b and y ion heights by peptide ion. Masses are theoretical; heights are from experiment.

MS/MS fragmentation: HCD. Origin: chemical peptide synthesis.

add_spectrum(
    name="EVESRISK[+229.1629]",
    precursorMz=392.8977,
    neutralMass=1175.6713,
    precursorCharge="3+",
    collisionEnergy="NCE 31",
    mz_array=[474.787, 410.266, 463.308, 376.276, 576.392, 366.750, 524.322, 229.118],
    intensity_array=[1.000, 0.780, 0.270, 0.230, 0.080, 0.070, 0.070, 0.010],
    ion=["y6++", "y5++", "y2", "y1", "y3", "y4++", "y7++", "b2"]
)

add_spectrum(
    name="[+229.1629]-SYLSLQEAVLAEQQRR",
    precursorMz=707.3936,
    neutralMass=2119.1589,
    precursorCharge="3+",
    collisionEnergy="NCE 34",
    mz_array=[680.382, 175.119, 535.807, 793.466, 294.172, 593.350, 973.531, 764.416, 921.524, 1121.604, 317.202, 902.489, 1050.567, 820.958, 450.754, 480.266, 787.417, 394.212, 500.288, 1220.672, 587.337, 900.501, 720.900, 600.328, 716.380, 230.143, 664.357],
    intensity_array=[1.000, 0.821, 0.786, 0.643, 0.589, 0.411, 0.375, 0.268, 0.250, 0.250, 0.232, 0.232, 0.232, 0.214, 0.196, 0.196, 0.161, 0.143, 0.143, 0.143, 0.125, 0.125, 0.107, 0.089, 0.089, 0.071, 0.071],
    ion=["b4", "y1", "y9++", "b5", "y4++", "b3", "b15++", "y13++", "b6", "b8", "b1", "y15++", "b7", "y14++", "y7++", "b2", "y6", "y6++", "y8++", "b9", "y4", "y7", "y12++", "y10++", "y5", "y3++", "y11++"]
)

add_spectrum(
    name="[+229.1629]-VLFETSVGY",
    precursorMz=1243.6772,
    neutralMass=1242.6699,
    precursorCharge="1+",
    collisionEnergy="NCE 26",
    mz_array=[1005.582, 906.513, 718.434, 819.481, 1062.603, 589.391, 442.323, 329.239, 915.446, 526.251, 802.362],
    intensity_array=[1.000, 0.800, 0.630, 0.530, 0.480, 0.310, 0.290, 0.200, 0.030, 0.010, 0.010],
    ion=["b7", "b6", "b4", "b5", "b8", "b3", "b2", "b1", "y8", "y5", "y7"]
)

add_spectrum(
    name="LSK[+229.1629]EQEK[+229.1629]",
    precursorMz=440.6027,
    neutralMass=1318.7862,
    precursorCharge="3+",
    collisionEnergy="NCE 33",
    mz_array=[505.318, 376.276, 603.858, 560.342, 558.381, 201.123, 633.377, 687.424, 762.419],
    intensity_array=[1.000, 0.860, 0.830, 0.670, 0.300, 0.230, 0.230, 0.200, 0.110],
    ion=["y2", "y1", "y6++", "y5++", "b3", "b2", "y3", "b4", "y4"]
)

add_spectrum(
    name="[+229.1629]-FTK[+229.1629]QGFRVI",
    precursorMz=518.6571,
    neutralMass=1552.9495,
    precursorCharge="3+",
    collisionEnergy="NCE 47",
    mz_array=[510.816, 418.276, 377.239, 482.305, 584.350, 478.286, 231.170, 591.361, 719.420, 132.102, 387.271, 1020.624, 534.340, 589.366, 1167.693],
    intensity_array=[1.000, 0.770, 0.510, 0.450, 0.410, 0.340, 0.300, 0.300, 0.180, 0.140, 0.090, 0.090, 0.080, 0.070, 0.070],
    ion=["b5++", "b3++", "b1", "b4++", "b6++", "b2", "y2", "y5", "y6", "y1", "y3", "b5", "y4", "y8++", "b6"]
)

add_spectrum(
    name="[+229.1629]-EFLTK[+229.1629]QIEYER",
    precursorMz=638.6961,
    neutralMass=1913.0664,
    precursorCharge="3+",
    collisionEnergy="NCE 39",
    mz_array=[175.119, 603.368, 724.432, 359.213, 467.225, 539.339, 659.910, 778.438, 870.485, 506.281, 619.365, 805.963, 704.904, 596.267, 648.361, 837.410, 597.838, 720.413, 304.162, 709.352],
    intensity_array=[1.000, 0.778, 0.711, 0.422, 0.378, 0.378, 0.311, 0.311, 0.311, 0.289, 0.244, 0.178, 0.156, 0.111, 0.111, 0.111, 0.089, 0.089, 0.067, 0.044],
    ion=["y1", "b6++", "b8++", "b1", "y3", "b5++", "b7++", "y10++", "b10++", "b2", "b3", "b9++", "y9++", "y4", "y8++", "y6", "y7++", "b4", "y2", "y5"]
)

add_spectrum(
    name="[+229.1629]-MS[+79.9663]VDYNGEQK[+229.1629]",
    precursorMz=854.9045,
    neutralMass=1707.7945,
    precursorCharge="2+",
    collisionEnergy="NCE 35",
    mz_array=[376.276, 967.505, 361.211, 504.334, 690.398, 1082.532, 804.441, 742.304, 1181.600, 633.377],
    intensity_array=[1.000, 0.640, 0.530, 0.530, 0.330, 0.280, 0.250, 0.200, 0.180, 0.150],
    ion=["y1", "y6", "b1", "y2", "y4", "y7", "y5", "b4", "y8", "y3"]
)

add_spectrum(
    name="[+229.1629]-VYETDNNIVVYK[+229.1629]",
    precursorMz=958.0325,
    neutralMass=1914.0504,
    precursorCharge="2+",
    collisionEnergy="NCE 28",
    mz_array=[539.339, 329.239, 376.276, 837.419, 638.407, 737.476, 1277.657, 1078.646, 621.345, 1178.589, 1376.726, 492.302, 1065.505, 1294.720, 1586.826, 722.392, 951.462, 964.603, 1539.789, 1193.673, 1423.763, 850.560],
    intensity_array=[1.000, 0.810, 0.810, 0.780, 0.760, 0.550, 0.550, 0.510, 0.460, 0.440, 0.440, 0.340, 0.320, 0.280, 0.270, 0.190, 0.190, 0.190, 0.190, 0.170, 0.140, 0.110],
    ion=["y2", "b1", "y1", "b5", "y3", "y4", "b9", "y7", "b3", "b8", "b10", "b2", "b7", "y9", "y11", "b4", "b6", "y6", "b11", "y8", "y10", "y5"]
)

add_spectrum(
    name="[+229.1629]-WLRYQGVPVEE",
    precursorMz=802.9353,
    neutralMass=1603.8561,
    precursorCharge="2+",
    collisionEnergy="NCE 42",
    mz_array=[1033.578, 517.293, 416.250, 566.827, 529.334, 1132.646, 615.353, 685.435, 473.224, 848.498, 488.782, 148.060, 976.557, 277.103, 1189.621, 664.887],
    intensity_array=[1.000, 0.890, 0.520, 0.430, 0.410, 0.400, 0.360, 0.260, 0.240, 0.220, 0.210, 0.200, 0.170, 0.150, 0.140, 0.090],
    ion=["b6", "b6++", "b1", "b7++", "b2", "b7", "b8++", "b3", "y4", "b4", "b5++", "y1", "b5", "y2", "y10", "b9++"]
)

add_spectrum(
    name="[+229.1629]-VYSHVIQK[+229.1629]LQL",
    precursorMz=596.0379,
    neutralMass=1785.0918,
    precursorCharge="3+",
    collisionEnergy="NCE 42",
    mz_array=[579.334, 358.700, 492.302, 716.393, 329.239, 486.326, 408.234, 730.502, 858.561, 971.645, 815.461, 132.102, 464.776, 928.545, 1070.714],
    intensity_array=[1.000, 0.720, 0.330, 0.300, 0.210, 0.170, 0.150, 0.090, 0.090, 0.060, 0.050, 0.020, 0.020, 0.010, 0.010],
    ion=["b3", "b4++", "b2", "b4", "b1", "y6++", "b5++", "y4", "y5", "y6", "b5", "y1", "b6++", "b6", "y7"]
)

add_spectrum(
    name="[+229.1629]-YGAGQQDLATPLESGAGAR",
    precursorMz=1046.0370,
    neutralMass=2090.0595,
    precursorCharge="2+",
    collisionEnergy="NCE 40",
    mz_array=[949.458, 1142.616, 518.268, 857.448, 450.255, 393.234, 175.119, 521.292, 706.372, 578.314, 1062.542, 1029.532, 1133.579, 431.236, 834.431, 958.495, 1257.643, 1698.841, 374.215, 647.311, 303.178, 1234.627, 1570.782, 1385.702, 246.156, 760.395, 1641.819, 1513.760],
    intensity_array=[1.000, 0.720, 0.660, 0.560, 0.490, 0.480, 0.450, 0.390, 0.330, 0.260, 0.250, 0.240, 0.220, 0.170, 0.160, 0.140, 0.120, 0.120, 0.090, 0.090, 0.080, 0.080, 0.080, 0.070, 0.060, 0.040, 0.040, 0.030],
    ion=["b7", "y12", "y6", "y9", "b2", "b1", "y1", "b3", "b5", "b4", "b8", "y11", "b9", "y5", "b6", "y10", "y13", "y18", "y4", "y7", "y3", "b10", "y16", "y14", "y2", "y8", "y17", "y15"]
)

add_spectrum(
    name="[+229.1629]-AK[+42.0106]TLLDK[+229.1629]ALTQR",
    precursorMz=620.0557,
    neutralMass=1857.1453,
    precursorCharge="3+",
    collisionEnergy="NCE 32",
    mz_array=[473.306, 175.119, 913.556, 671.429, 727.971, 842.524, 635.910, 779.480, 778.495, 685.445, 301.207, 572.361, 694.427, 530.819, 587.361, 471.313, 404.225, 643.903, 517.309, 303.178, 798.529],
    intensity_array=[1.000, 0.260, 0.260, 0.240, 0.220, 0.190, 0.150, 0.140, 0.100, 0.080, 0.070, 0.070, 0.070, 0.060, 0.060, 0.050, 0.040, 0.040, 0.030, 0.020, 0.020],
    ion=["y6++", "y1", "b6", "b8++", "b9++", "b11++", "b7++", "y11++", "b10++", "b4", "b1", "b3", "y10++", "y7++", "y8++", "b2", "y3", "y9++", "y4", "y2", "b5"]
)

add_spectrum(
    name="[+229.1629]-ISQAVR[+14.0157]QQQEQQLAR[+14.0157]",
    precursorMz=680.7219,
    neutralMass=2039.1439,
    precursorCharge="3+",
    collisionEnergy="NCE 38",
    mz_array=[189.135, 629.373, 706.396, 834.455, 849.456, 728.450, 770.426, 343.254, 558.345, 641.875, 758.416, 890.997, 577.846, 886.474, 449.787, 1014.533, 260.172, 926.516, 501.314, 1142.591, 373.256, 430.286, 513.817, 741.910, 805.940, 656.858],
    intensity_array=[1.000, 0.840, 0.500, 0.500, 0.420, 0.370, 0.340, 0.290, 0.270, 0.230, 0.200, 0.200, 0.160, 0.150, 0.140, 0.140, 0.130, 0.130, 0.110, 0.110, 0.100, 0.090, 0.080, 0.060, 0.050, 0.030],
    ion=["y1", "y5", "b10++", "b12++", "y14++", "b5", "b11++", "b1", "b3", "b9++", "y6", "b13++", "b8++", "y7", "b6++", "y8", "y2", "b14++", "y4", "y9", "y3", "b2", "b7++", "y12++", "y13++", "y10++"]
)

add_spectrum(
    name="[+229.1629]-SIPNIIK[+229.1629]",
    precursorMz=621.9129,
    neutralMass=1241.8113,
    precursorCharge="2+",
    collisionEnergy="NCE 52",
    mz_array=[317.202, 376.276, 430.286, 489.360, 641.382, 602.444, 813.540, 716.487],
    intensity_array=[1.000, 0.250, 0.190, 0.110, 0.060, 0.030, 0.030, 0.020],
    ion=["b1", "y1", "b2", "y2", "b4", "y3", "y5", "y4"]
)